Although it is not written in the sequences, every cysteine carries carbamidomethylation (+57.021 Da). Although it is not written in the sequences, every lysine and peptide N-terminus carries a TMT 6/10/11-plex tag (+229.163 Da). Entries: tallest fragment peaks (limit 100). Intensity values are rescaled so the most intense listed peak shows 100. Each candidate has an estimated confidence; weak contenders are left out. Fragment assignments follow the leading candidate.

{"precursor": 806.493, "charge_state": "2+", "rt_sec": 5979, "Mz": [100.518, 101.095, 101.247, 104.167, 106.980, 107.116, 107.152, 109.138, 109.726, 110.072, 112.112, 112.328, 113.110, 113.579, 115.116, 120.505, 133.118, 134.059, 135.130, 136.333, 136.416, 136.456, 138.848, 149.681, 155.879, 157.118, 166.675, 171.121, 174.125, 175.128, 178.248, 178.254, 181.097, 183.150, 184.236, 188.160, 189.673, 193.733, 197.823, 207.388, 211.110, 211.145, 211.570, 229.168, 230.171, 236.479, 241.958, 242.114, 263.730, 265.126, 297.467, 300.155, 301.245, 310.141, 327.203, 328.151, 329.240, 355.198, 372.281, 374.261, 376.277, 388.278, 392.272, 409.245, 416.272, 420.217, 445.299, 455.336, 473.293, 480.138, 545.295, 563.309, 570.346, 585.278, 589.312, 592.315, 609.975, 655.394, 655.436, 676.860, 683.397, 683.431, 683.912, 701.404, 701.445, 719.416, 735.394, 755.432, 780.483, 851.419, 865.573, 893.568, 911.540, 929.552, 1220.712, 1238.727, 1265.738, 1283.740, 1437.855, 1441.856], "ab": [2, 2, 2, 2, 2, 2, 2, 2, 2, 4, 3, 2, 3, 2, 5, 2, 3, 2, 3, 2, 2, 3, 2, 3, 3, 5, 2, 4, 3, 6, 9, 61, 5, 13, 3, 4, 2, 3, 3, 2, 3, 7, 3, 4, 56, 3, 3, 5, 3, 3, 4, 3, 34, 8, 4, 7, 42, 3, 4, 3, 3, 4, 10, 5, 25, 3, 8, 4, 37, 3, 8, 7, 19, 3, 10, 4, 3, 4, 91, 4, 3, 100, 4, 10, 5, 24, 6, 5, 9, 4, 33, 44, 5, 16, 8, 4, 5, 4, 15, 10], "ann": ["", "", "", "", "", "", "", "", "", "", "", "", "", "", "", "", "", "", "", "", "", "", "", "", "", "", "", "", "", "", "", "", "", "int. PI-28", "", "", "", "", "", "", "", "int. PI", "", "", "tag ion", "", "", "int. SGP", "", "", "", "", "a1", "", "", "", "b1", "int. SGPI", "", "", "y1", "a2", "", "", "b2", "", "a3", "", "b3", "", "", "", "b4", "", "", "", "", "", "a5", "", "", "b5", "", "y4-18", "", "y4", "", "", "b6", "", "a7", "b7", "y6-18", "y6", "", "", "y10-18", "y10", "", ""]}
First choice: VSGPIPLP(+15.99)TEK, probability 70%; or something else, probability 30%

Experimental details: Origin (species): Desulfitobacterium hafniense DCB-2. Experimental condition: strain: DCB-2; material: cells; extract: OFF-Gel peptide fraction; fraction: 03. The digest was prepared with trypsin. Measured on Orbitrap Fusion Lumos (HCD).